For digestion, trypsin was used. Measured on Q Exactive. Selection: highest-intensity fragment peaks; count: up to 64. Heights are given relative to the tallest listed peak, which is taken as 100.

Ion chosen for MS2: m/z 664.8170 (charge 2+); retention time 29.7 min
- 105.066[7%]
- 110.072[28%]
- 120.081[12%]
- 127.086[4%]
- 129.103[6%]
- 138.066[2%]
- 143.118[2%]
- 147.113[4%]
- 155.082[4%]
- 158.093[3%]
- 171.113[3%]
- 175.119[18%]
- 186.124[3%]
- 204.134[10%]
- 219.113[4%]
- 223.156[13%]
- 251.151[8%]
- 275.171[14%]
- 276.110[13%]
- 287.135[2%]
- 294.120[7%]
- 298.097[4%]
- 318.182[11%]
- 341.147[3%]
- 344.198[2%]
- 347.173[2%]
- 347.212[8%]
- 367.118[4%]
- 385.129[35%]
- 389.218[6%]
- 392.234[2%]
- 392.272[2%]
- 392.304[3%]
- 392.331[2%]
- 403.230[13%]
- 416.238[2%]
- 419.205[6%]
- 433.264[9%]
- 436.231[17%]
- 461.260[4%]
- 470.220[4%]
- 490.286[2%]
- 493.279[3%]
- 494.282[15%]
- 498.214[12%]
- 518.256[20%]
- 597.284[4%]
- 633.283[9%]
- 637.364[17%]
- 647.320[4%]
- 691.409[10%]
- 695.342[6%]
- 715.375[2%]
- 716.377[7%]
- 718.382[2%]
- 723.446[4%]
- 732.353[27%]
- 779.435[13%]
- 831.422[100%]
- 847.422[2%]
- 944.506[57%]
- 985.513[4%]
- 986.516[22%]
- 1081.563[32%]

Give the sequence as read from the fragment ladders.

Since the precursor at m/z 664.8170 has charge 2+, its neutral mass is 1327.619 Da.

y-ion series, C-terminus onward, starting at 19.018 (water plus a proton):
y1 175.119: +156.101 = R
y3 403.230: +228.111 = a gap that may be D + L/I, or E + V, or M + P (this step gives no order)
y4 518.256: +115.026 = D
y5 633.283: +115.027 = D
y6 732.353: +99.070 = V
y7 831.422: +99.069 = V
y8 944.506: +113.084 = L/I
y9 1081.563: +137.057 = H
From: last y ion; to: whole peptide (MH+); difference: 247.06 = a gap that may be C(+57.02) + S (this step gives no order)

b ladder (N-terminus first), start = proton (1.007):
b 385.129: +384.122 = a stretch of undetermined residues
b 498.214: +113.085 = L/I
b 597.284: +99.070 = V

So far the sequence reads <gap 247.06>HLVVDD<gap 228.111>R, with masses in place of the unread parts. Any L could be I.

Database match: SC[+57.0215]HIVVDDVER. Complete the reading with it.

SC[+57.0215] weighs 247.063, for the gap of 247.06.
VE weighs 228.111, for the gap of 228.111.
The whole peptide comes to 1327.619 Da, against 1327.619 measured.

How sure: 0.99
Assignments: 110.072 -> immonium H, 158.093 -> y1-NH3, 175.119 -> y1, 223.156 -> int HI-CO, 251.151 -> int HI, 287.135 -> y2-NH3, 298.097 -> int C[+57.0215]H, 367.118 -> b3-H2O, 385.129 -> b3, 403.230 -> y3, 470.220 -> a4, 498.214 -> b4, 518.256 -> y4, 597.284 -> b5, 633.283 -> y5, 732.353 -> y6, 831.422 -> y7, 944.506 -> y8, 1081.563 -> y9